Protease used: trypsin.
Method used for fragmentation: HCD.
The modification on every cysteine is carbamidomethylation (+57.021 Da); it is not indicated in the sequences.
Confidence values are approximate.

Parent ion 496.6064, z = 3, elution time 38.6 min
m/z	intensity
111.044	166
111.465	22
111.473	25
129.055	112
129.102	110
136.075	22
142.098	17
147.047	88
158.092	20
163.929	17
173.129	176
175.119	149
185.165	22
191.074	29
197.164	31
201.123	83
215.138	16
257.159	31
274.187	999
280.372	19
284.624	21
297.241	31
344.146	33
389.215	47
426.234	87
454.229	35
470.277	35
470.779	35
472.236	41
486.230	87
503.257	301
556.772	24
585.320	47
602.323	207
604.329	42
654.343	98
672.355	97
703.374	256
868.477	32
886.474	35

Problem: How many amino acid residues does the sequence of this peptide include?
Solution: 13 residues long.

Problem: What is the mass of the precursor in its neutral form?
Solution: First m/z − 1.00728, then × 3: 1486.797 Da.

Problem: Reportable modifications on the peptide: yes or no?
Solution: Yes, it is modified: deamidation on N4.

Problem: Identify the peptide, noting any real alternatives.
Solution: KIDN(deam)ISLTVNDVR, probability 99%

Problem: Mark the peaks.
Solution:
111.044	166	n/a
111.465	22	n/a
111.473	25	n/a
129.055	112	n/a
129.102	110	n/a
136.075	22	n/a
142.098	17	n/a
147.047	88	n/a
158.092	20	y1-NH3
163.929	17	n/a
173.129	176	internal-IS-CO
175.119	149	y1
185.165	22	n/a
191.074	29	n/a
197.164	31	n/a
201.123	83	internal-IS
215.138	16	internal-LT
257.159	31	y2-NH3
274.187	999	y2
280.372	19	n/a
284.624	21	n/a
297.241	31	n/a
344.146	33	internal-IDN(deam)
389.215	47	y3
426.234	87	n/a
454.229	35	b4-H2O
470.277	35	n/a
470.779	35	n/a
472.236	41	b4
486.230	87	y4-NH3
503.257	301	y4
556.772	24	n/a
585.320	47	b5
602.323	207	y5
604.329	42	n/a
654.343	98	b6-H2O
672.355	97	b6
703.374	256	y6
868.477	32	b8-H2O
886.474	35	b8

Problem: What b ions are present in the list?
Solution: b4, b5, b6 and b8.

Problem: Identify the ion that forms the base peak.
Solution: m/z 274.187 is identified as y2, representing the last 2 residues (VR), charge 1+.

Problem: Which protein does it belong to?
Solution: Multimerin-1 (MMRN1, Q13201), residues 341 to 353.